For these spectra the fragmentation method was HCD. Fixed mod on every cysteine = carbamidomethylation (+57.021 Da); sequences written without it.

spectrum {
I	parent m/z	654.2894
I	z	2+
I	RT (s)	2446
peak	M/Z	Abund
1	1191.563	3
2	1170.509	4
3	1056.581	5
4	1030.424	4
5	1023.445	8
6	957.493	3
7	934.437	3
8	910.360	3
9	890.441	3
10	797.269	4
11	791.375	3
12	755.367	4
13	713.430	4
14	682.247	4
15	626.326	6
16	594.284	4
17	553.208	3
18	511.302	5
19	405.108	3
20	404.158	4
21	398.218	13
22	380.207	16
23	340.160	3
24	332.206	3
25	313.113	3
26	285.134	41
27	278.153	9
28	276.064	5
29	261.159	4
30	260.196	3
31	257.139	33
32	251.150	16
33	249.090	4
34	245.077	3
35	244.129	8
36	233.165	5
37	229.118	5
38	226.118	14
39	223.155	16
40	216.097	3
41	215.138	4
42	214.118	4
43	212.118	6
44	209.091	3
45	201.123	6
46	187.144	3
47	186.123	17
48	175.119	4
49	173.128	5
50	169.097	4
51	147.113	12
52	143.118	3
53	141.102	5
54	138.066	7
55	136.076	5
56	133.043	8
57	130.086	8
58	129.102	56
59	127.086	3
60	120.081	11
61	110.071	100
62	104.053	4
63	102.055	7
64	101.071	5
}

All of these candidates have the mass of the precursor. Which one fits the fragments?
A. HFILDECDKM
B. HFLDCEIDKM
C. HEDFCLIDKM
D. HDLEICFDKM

HFILDECDKM, labeled A.

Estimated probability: 99%
Matched peaks:
immonium H 110.071
b2 285.134
a2 257.139
b3-H2O 380.207
b3 398.218
immonium F 120.081
y2 278.153
immonium C(cam) 133.043
int. DK 244.129
y8 1023.445
immonium E 102.055
b5 626.326
int. LD-CO 201.123
int. FI-CO 233.165
b4 511.302
int. LD 229.118
int. CD 276.064
int. FI 261.159
y9 1170.509
y5 682.247
immonium M 104.053
b8 1030.424
y6 797.269
int. CDK 404.158
b6 755.367
y4 553.208
y7 910.360
int. DEC 405.108
int. DE 245.077